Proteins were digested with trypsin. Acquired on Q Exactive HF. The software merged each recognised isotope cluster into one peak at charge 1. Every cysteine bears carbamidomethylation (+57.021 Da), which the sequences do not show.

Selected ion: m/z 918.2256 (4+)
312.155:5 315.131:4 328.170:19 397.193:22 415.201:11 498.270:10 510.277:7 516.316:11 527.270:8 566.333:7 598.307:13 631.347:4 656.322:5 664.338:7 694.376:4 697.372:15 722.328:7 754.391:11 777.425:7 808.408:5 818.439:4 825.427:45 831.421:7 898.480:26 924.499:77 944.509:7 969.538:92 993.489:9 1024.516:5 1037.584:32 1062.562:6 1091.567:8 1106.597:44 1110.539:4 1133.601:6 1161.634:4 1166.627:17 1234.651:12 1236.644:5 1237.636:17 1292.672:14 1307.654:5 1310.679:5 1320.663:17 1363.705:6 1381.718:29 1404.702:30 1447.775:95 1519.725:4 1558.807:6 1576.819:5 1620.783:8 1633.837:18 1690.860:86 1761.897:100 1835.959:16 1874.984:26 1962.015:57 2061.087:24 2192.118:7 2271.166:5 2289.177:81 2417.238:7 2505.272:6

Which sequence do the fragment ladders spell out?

For precursor m/z 918.2256 and charge 4+: neutral mass 3668.873 Da.

y ladder as read from the C-terminus, with water plus a proton (19.018) as the base:
y? 516.316: +497.298 = an unassigned stretch
y? 631.347: +115.031 = D
y? 969.538: +338.191 = an unassigned stretch
y? 1106.597: +137.059 = H
y? 1237.636: +131.039 = M
y? 1447.775: +210.139 = maybe L/I + P; order not shown
y? 1576.819: +129.044 = E
y? 1633.837: +57.018 = G
y? 1690.860: +57.023 = G
y? 1761.897: +71.037 = A
y? 1874.984: +113.087 = L/I
y? 1962.015: +87.031 = S
y? 2061.087: +99.072 = V
y? 2192.118: +131.031 = M
y? 2289.177: +97.059 = P
y? 2417.238: +128.061 = maybe Q, or A + G; order not shown
Subtract the last y ion from the whole peptide (MH+): 1252.64 = an unassigned stretch

b series read N-terminus first; origin at a proton (1.007):
b? 328.170: +327.163 = an unassigned stretch
b? 527.270: +199.100 = maybe A + Q; order not shown
b? 598.307: +71.037 = A
b? 697.372: +99.065 = V
b? 754.391: +57.019 = G
b? 825.427: +71.036 = A
b? 924.499: +99.072 = V
b? 1037.584: +113.085 = L/I
b? 1166.627: +129.043 = E
b? 1310.679: +144.052 = maybe G + S; order not shown
b? 1381.718: +71.039 = A

b 1166.627 plus y 2417.238 differs from the neutral mass plus two protons by 87.02 = S
b 1310.679 plus y 2417.238 differs from the neutral mass plus two protons by 57.03 = G

Putting the steps together: [gap 327.163][gap 199.100]AVGAVLESGAPMVSLAGGE[gap 210.139]MH[gap 338.191]D[gap 497.298]. This is not a full sequence. Read L as L or I.

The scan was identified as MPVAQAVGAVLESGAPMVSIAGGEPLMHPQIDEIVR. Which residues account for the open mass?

The gap of 327.163 is MPV, calculated 327.162.
The gap of 199.100 is AQ, calculated 199.096.
The gap of 210.139 is PL, calculated 210.137.
The gap of 338.191 is PQI, calculated 338.195.
The gap of 497.298 is EIVR, calculated 497.296.
Its calculated mass is 3668.873 Da, and the precursor gives 3668.873.

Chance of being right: 99%
Peak assignments: 516.316 [y4], 631.347 [y5], 969.538 [y8], 1106.597 [y9], 1237.636 [y10], 1447.775 [y12], 1576.819 [y13], 1633.837 [y14], 1690.860 [y15], 1761.897 [y16], 1874.984 [y17], 1962.015 [y18], 2061.087 [y19], 2192.118 [y20], 2289.177 [y21], 2417.238 [y23], 328.170 [b3], 527.270 [b5], 598.307 [b6], 697.372 [b7], 754.391 [b8], 825.427 [b9], 924.499 [b10], 1037.584 [b11], 1166.627 [b12], 1310.679 [b14], 1381.718 [b15], 1558.807 [y13-H2O], 2271.166 [y21-H2O], 808.408 [b9-NH3], 1292.672 [b14-H2O], 1363.705 [b15-H2O], 315.131 [int AGGE], 415.201 [int PMVS], 566.333 [int PVAQAV]